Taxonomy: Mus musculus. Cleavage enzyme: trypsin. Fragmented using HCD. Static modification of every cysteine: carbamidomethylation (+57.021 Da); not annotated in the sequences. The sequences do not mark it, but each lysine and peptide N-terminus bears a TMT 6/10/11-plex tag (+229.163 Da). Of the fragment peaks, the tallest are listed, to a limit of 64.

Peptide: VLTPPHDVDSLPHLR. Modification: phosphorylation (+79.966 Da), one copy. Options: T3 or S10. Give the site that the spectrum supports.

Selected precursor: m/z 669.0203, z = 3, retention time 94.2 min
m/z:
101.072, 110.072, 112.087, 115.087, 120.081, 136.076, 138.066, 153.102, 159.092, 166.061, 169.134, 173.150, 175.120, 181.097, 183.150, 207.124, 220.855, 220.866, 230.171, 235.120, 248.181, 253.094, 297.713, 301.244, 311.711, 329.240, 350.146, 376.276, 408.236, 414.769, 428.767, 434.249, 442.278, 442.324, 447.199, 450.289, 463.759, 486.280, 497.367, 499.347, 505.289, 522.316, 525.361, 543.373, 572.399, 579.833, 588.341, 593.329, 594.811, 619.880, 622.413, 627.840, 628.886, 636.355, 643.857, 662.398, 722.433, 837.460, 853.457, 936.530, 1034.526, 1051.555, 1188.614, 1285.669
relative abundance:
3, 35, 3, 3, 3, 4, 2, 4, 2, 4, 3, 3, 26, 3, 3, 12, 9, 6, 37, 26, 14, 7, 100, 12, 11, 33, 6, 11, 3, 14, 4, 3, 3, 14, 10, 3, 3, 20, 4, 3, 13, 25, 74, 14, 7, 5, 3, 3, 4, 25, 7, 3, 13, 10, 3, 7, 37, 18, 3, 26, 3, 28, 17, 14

T3 is the site: VLT[Phospho]PPHDVDSLPHLR. T3 fits y_6 at 722.433, y_8 at 936.530 and y_9 at 1051.555; the alternative, S10, fails to.

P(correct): 99%
Ion assignments: 175.12 y_1 | 522.32 y_4 | 722.43 y_6 | 837.46 y_7 | 936.53 y_8 | 1051.56 y_9 | 1188.61 y_10 | 594.81 y_10(2+) | 1285.67 y_11 | 329.24 b_1 | 442.32 b_2 | 408.24 y_3-NH3 | 505.29 y_4-NH3 | 1034.53 y_9-NH3 | 525.36 b_3-H3PO4 | 622.41 b_4-H3PO4 | 428.77 b_6-H3PO4(2+) | 486.28 b_7-H3PO4(2+) | 593.33 b_9-H3PO4(2+) | 301.24 a_1 | 207.12 internal PH-CO | 235.12 internal PH | 253.09 internal HD | 350.15 internal PHD | 447.20 internal PPHD | 110.07 immonium H | 112.09 immonium R-NH3 | 230.17 intact tag